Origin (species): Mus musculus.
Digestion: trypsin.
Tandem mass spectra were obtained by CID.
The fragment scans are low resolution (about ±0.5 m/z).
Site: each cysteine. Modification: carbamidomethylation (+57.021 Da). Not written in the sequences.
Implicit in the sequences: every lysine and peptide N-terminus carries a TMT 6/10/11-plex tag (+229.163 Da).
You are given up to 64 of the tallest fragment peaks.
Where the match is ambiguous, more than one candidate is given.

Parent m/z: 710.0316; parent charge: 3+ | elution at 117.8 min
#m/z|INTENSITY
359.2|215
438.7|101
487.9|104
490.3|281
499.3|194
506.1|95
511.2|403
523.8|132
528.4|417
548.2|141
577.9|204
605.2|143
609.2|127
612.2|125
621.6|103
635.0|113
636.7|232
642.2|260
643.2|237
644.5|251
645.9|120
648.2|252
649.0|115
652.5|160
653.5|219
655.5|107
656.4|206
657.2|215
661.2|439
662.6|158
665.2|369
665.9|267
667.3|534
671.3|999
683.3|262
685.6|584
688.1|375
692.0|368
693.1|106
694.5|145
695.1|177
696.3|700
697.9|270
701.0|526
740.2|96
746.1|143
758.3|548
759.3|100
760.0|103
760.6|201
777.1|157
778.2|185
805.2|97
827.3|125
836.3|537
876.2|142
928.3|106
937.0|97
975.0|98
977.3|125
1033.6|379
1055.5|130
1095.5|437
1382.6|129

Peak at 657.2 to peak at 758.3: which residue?
The gap equals 101.1 and corresponds to threonine (T), which has a residue mass of 101.0.

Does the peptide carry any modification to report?
Yes, the peptide carries phosphorylation on S14.

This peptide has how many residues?
17 residues in total.

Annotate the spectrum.
609.2 y_5+; 487.9 y_8++; 685.6 y_12++; 657.2 b_4+; 758.3 b_5+; 528.4 b_8++; 577.9 b_9++; 1382.6 b_11+; 692.0 b_11++; 760.6 b_12++; 977.3 b_16++; 511.2 y_5-H3PO4+; 523.8 y_10-H3PO4++; 928.3 b_15++ or b_16-H3PO4++; 1055.5 b_8+ or y_9-H2O+; 759.3 b_5+ isotope

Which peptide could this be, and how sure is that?
AGLWTPEAVVEHPS[+79.9663]AVR, probability 99%

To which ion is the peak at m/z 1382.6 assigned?
Assignment for m/z 1382.6: b_11+, i.e. the first 11 residues (AGLWTPEAVVE), charge 1+.